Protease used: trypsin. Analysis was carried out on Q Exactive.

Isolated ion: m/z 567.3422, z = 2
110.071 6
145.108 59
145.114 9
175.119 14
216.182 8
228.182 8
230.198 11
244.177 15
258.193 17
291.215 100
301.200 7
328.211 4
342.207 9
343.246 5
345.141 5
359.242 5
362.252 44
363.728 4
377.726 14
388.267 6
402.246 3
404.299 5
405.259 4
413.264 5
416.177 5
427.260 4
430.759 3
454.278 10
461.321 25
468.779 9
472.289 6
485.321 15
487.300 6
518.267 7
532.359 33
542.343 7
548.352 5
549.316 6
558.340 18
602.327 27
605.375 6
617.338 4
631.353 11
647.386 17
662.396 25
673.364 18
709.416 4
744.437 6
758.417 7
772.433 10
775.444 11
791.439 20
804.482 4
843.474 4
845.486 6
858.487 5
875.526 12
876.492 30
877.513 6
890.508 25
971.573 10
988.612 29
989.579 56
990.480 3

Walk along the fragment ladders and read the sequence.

The 2+ precursor at m/z 567.3422 corresponds to a neutral mass of 1132.670 Da.

From a start of water plus a proton (19.018), the y ions read from the C-terminal end:
y1 291.215: +272.197 = K(+144.10)
y2 404.299: +113.084 = L/I
y3 461.321: +57.022 = G
y4 548.352: +87.031 = S
y5 605.375: +57.023 = G
y6 662.396: +57.021 = G
y7 791.439: +129.043 = E
y8 890.508: +99.069 = V
MH+ exceeds the last y ion by 243.17, corresponding to V with the terminal +144.10

Reading the b ions from the N-terminus, with a proton (1.007) as the start:
b1 244.177: +243.170 = V with the terminal +144.10
b2 343.246: +99.069 = V
b3 472.289: +129.043 = E
b? 673.364: +201.075 = possibly N + S (order not shown)
b? 843.474: +170.110 = possibly A + V, or G + L/I (order not shown)
Beyond the last b ion, up to the whole peptide (MH+, less water): 272.19 = K(+144.10)

The matching sequence is [+144.1021]-VVEGGSGLK[+144.1021], which has a calculated mass of 1132.670 Da. Telling L from I takes more than these masses.

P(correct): 99%
Ions assigned:
m/z 291.215: y(1)
m/z 145.108: cleaved tag
m/z 662.396: y(6)
m/z 461.321: y(3)
m/z 890.508: y(8)
m/z 791.439: y(7)
m/z 673.364: b(6)
m/z 558.340: precursor-H2O^2+
m/z 244.177: b(1)
m/z 454.278: b(3)-H2O
m/z 216.182: a(1)
m/z 605.375: y(5)
m/z 472.289: b(3)
m/z 343.246: b(2)
m/z 548.352: y(4)
m/z 404.299: y(2)
m/z 843.474: b(8)
Looks chimeric with: [+144.1021]-LTQDAVAK[+144.1021]/2 at m/z 567.34, with b(2) 359.242, y(2) 362.252, b(3) 487.300, y(4) 532.359, b(4) 602.327, y(5) 647.386, b(6) 772.433, y(6) 775.444, y(7) 876.492